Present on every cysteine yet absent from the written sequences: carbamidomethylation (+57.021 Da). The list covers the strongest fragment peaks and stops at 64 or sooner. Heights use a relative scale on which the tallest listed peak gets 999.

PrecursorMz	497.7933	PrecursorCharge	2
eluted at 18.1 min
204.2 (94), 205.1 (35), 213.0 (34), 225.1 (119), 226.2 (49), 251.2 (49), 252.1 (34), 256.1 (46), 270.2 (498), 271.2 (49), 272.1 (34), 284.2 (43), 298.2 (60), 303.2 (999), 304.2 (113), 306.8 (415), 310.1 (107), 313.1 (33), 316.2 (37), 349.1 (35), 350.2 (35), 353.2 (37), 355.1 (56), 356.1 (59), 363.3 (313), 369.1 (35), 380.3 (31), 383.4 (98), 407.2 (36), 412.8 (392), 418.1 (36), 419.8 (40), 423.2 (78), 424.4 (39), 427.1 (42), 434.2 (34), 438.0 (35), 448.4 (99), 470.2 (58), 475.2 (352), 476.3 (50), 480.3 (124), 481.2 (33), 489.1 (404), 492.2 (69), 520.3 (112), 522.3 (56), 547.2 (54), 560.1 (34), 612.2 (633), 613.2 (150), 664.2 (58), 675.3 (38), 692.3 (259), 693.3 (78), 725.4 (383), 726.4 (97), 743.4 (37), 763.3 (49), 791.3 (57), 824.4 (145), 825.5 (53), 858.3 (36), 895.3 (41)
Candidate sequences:
1) GIVIHGDKR (near certain)
PTMs: none | Chemical formula: C43H75N15O12 | Precursor error: +0.1 ppm | Matched intensity: 70% | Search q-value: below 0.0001 | Source protein: Bifunctional riboflavin kinase/FMN adenylyltransferase (ribC, P54575) | Residues: 194-202 | Species: Bacillus subtilis | Observed mass: 993.572 Da
Fragment assignments: 303.2 is y2; 612.2 is y5; 270.2 is b3; 306.8 is y5++; 489.1 is parent-H2O++; 412.8 is y7++; 725.4 is y6; 475.2 is y4; 363.3 is y6++; 692.3 is b7; 613.2 is y5 iso1; 824.4 is y7; 520.3 is b5; 383.4 is b4; 726.4 is y6 iso1; 693.3 is b7 iso1; 825.5 is y7 iso1; 476.3 is y4 iso1; 418.1 is y3

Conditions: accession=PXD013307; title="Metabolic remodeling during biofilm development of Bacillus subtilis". Organism(s): Bacillus subtilis subsp. subtilis NCIB 3610 = ATCC 6051 = DSM 10. Proteins were cut into peptides with trypsin. The peptide ions were fragmented by HCD. MS2 resolution: low (0.5 m/z tolerance).